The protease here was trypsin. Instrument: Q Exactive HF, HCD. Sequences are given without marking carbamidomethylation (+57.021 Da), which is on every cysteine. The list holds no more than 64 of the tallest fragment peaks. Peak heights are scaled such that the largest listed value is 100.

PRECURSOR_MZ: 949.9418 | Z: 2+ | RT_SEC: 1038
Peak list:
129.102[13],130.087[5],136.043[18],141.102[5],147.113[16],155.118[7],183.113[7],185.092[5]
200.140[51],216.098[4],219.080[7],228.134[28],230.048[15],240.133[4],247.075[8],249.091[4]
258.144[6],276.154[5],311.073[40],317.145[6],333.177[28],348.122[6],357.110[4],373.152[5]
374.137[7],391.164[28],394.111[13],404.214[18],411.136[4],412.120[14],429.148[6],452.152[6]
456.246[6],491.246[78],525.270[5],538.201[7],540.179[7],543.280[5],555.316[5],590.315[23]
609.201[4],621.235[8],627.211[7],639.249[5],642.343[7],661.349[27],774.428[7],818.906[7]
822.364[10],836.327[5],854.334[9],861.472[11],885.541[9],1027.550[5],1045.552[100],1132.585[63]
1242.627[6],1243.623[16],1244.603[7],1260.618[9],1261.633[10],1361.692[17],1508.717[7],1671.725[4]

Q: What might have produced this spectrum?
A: NIM(+31.99)M(+15.99)TQSPSSLAVSAGEK
Probability: 0.90
Close rivals: n/a

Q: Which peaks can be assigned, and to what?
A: 129.102 y1-H2O | 130.087 y1-NH3 | 147.113 y1 | 185.092 internal SP | 200.140 a2 | 216.098 internal QS | 228.134 b2 | 249.091 internal M(+15.99)T | 258.144 y2-H2O | 276.154 y2 | 311.073 internal M(+31.99)M(+15.99) | 317.145 internal TQS | 333.177 y3 | 373.152 b3-H2O | 374.137 b3-NH3 | 391.164 b3 | 394.111 internal M(+31.99)M(+15.99)T-H2O | 404.214 y4 | 412.120 internal M(+31.99)M(+15.99)T | 456.246 internal PSSLA | 491.246 y5 | 538.201 b4 | 540.179 internal M(+31.99)M(+15.99)TQ | 555.316 internal PSSLAV | 590.315 y6 | 621.235 b5-H2O | 639.249 b5 | 661.349 y7 | 774.428 y8 | 836.327 b7-H2O | 854.334 b7 | 861.472 y9 | 1027.550 y11-H2O | 1045.552 y11 | 1132.585 y12 | 1242.627 y13-H2O | 1243.623 y13-NH3 | 1361.692 y14 | 1508.717 y15

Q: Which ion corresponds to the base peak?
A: Ion: y11. m/z: 1045.552. Corresponds to the last 11 residues (PSSLAVSAGEK), charge 1+.